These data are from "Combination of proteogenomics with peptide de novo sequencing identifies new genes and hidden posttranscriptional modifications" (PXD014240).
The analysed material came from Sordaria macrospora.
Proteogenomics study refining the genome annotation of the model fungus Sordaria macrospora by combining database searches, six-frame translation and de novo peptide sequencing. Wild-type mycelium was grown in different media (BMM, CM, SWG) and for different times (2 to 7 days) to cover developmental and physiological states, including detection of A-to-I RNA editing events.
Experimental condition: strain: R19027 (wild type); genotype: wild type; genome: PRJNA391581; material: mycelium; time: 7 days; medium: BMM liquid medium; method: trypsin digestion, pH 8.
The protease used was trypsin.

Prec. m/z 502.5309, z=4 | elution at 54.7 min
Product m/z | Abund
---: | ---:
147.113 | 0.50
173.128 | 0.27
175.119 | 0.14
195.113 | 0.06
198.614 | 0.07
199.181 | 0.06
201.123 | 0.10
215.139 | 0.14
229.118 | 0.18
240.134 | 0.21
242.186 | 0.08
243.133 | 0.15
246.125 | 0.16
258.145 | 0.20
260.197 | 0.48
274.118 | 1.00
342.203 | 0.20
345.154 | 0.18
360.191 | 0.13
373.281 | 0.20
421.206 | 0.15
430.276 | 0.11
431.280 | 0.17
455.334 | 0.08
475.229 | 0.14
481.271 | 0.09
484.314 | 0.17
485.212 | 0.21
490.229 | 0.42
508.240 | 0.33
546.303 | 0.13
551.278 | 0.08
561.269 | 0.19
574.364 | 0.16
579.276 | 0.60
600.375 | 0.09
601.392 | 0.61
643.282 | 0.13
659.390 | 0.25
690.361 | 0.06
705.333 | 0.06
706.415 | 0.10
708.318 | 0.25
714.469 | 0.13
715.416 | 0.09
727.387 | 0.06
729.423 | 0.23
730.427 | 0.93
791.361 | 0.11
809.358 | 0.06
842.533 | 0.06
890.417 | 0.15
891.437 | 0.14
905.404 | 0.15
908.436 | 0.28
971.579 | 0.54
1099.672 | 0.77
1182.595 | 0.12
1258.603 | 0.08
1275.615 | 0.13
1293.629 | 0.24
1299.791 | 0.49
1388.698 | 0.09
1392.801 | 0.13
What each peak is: y(1) +K at 147.113 | y(2) +I at 260.197 | y(3) +I at 373.281 | y(5) +VE at 601.392 | y(6) +L at 714.469 | y(7) +Q at 842.533 | y(8) +E at 971.579 | y(9) +K at 1099.672 | y(11) +TV at 1299.791 | b(2) +KE at 258.145 | b(3) +Y at 421.206 | b(4) +S at 508.240 | b(5) +A at 579.276 | b(6) +E at 708.318 | b(7) +T at 809.358 | b(8) +V at 908.436 | b(11) +KEQ at 1293.629 | y(2)-H2O at 242.186 | y(4)-H2O at 484.314 | b(2)-H2O at 240.134 | b(4)-H2O at 490.229 | b(5)-H2O at 561.269 | b(7)-H2O at 791.361 | b(8)-H2O at 890.417 | b(11)-H2O at 1275.615 | b(12)-H2O at 1388.698 | a(5) at 551.278 | int(TV-CO) at 173.128 | int(TV) at 201.123 | int(EI-CO) at 215.139 | int(VE) at 229.118 | int(EI) at 243.133 | int(LVE) at 342.203
Putative peptide: KEYSAETVKEQLVEIIK
Probability correct: 99%
Mods: none | Molecular formula: C90H151N21O30 | Theoretical neutral mass: 2006.0936 Da | Precursor mass error: +0.5 ppm | Explained intensity: 61% | Bonds covered: 14 of 16 | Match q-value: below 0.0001 | Protein match: Fatty acid synthase subunit beta (SMACR_00840, A0A8S8ZKQ6) | Residues: 1961-1977 | Organism: Sordaria macrospora